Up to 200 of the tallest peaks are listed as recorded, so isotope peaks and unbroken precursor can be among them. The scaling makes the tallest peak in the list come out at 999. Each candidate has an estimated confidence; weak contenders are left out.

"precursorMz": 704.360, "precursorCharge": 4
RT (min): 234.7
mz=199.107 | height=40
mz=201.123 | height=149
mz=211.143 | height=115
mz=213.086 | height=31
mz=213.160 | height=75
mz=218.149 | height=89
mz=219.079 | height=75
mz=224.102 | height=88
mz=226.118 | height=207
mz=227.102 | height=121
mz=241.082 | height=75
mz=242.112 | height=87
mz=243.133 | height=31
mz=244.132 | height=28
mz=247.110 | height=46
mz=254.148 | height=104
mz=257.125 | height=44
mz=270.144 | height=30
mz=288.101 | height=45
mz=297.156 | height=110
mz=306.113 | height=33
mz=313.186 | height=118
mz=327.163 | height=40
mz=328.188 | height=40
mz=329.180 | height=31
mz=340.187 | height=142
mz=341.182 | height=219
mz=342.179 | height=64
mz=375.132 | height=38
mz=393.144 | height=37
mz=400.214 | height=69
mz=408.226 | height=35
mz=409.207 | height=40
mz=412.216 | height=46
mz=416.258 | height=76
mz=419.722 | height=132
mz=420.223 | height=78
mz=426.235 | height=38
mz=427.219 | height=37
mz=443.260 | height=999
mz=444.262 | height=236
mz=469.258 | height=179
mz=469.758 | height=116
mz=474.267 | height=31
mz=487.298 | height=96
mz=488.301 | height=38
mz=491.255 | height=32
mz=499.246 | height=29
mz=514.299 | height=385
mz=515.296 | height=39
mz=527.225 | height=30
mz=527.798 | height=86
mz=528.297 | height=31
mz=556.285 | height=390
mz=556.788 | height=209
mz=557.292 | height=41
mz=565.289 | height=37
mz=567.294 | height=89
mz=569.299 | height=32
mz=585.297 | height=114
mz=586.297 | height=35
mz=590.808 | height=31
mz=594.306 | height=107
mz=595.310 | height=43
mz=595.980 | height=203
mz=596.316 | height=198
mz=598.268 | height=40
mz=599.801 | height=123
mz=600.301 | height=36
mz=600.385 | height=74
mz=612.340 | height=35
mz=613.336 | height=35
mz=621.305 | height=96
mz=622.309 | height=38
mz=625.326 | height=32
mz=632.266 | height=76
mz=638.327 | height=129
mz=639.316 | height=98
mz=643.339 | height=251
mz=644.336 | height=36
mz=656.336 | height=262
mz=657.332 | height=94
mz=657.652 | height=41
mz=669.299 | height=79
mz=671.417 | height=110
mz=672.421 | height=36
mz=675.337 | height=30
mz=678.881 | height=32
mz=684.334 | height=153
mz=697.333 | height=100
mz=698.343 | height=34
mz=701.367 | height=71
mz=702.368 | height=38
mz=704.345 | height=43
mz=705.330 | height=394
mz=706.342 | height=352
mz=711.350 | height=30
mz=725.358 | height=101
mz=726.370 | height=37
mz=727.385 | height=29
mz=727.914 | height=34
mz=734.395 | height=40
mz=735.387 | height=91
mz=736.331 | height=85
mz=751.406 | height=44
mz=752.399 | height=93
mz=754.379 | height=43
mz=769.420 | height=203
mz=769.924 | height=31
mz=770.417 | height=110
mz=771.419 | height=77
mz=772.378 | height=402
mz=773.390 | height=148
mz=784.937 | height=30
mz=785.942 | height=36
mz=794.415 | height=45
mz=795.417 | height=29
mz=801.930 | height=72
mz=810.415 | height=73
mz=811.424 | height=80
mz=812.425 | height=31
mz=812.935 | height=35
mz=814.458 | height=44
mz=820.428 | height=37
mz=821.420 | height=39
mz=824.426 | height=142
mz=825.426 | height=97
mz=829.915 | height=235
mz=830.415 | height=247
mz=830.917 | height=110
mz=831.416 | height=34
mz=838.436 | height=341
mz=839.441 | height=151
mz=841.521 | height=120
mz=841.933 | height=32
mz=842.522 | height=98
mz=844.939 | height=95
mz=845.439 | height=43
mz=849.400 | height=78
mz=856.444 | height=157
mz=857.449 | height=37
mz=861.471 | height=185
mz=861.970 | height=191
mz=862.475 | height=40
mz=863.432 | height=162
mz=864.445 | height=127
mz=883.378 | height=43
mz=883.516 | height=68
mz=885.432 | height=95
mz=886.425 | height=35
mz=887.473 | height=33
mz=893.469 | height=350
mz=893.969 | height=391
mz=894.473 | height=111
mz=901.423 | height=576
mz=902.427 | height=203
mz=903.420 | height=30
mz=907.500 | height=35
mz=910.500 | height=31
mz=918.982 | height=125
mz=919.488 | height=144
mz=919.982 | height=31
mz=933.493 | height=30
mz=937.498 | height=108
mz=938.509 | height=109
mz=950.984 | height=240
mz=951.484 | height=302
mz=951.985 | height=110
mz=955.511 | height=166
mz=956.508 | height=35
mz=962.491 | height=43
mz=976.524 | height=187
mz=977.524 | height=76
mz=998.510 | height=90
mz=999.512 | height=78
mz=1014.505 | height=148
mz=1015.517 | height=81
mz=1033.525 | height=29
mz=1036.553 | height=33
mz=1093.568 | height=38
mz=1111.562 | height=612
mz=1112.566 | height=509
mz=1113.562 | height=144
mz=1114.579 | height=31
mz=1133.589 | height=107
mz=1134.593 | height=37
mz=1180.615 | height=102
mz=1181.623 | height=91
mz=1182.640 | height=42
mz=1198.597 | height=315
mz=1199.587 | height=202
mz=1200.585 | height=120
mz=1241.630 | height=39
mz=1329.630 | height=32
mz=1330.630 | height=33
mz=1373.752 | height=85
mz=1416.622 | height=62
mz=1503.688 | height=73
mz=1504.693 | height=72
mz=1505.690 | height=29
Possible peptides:
* LSAQGQAISVVGSLSSMSPLEEEAPQAK, 0.99
Modifications: none
Formula: C119H200N32O44S
Monoisotopic mass: 2813.4117 Da
Share of listed intensity explained: 47%
Bond coverage: 18 of 27
From protein: Symplekin (SYMPK, Q92797)
Taxon: Homo sapiens
Measured neutral mass: 2813.411 Da
Residues the ladder does not order: L1-S2, A3-Q4, G5-Q6, V11-L14, P25-Q26, A27-K28
Peak identities:
201.123	b2
211.143	internal PL
218.149	y2
219.079	internal SM
226.118	internal PQ
243.133	internal LE
254.148	b3-H2O
257.125	internal AQG
288.101	internal SSM-H2O
297.156	internal APQ
306.113	internal SSM
313.186	internal QAI
329.180	y3-NH3
340.187	internal PLE
393.144	internal SSMS
400.214	b4
426.235	y4-NH3
427.219	internal SPLE
443.260	y4
444.262	y4 isotope
499.246	y9-NH3^2+
514.299	y5
556.285	y10^2+
556.788	y10^2+ isotope
557.292	y10^2+ 2nd isotope
567.294	b6-H2O
585.297	b6
586.297	b6 isotope
598.268	internal PLEEE
599.801	y11^2+
600.301	y11^2+ isotope
625.326	y6-H2O
638.327	b7-H2O
639.316	b7-NH3
643.339	y6
656.336	b7
751.406	b8-H2O
752.399	b8-NH3
754.379	y7-H2O
769.420	b8
770.417	b8 isotope
771.419	b8 2nd isotope
772.378	y7
838.436	b9-H2O
839.441	b9-H2O isotope
856.444	b9
857.449	b9 isotope
901.423	y8
902.427	y8 isotope
937.498	b10-H2O
938.509	b10-NH3
955.511	b10
956.508	b10 isotope
1014.505	y9
1015.517	y9 isotope
1093.568	y10-H2O
1111.562	y10
1112.566	y10 isotope
1113.562	y10 2nd isotope
1180.615	b13-H2O
1181.623	b13-H2O isotope
1198.597	y11
1329.630	y12
1330.630	y12 isotope
1503.688	y14
1504.693	y14 isotope
1505.690	y14 2nd isotope

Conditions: The sample originates from Homo sapiens. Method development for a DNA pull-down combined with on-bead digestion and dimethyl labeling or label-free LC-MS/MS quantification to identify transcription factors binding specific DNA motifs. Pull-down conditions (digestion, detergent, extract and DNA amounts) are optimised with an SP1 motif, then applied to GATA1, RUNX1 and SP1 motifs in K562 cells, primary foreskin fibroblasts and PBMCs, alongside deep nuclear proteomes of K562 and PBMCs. Digestion: trypsin. Fragmented using HCD.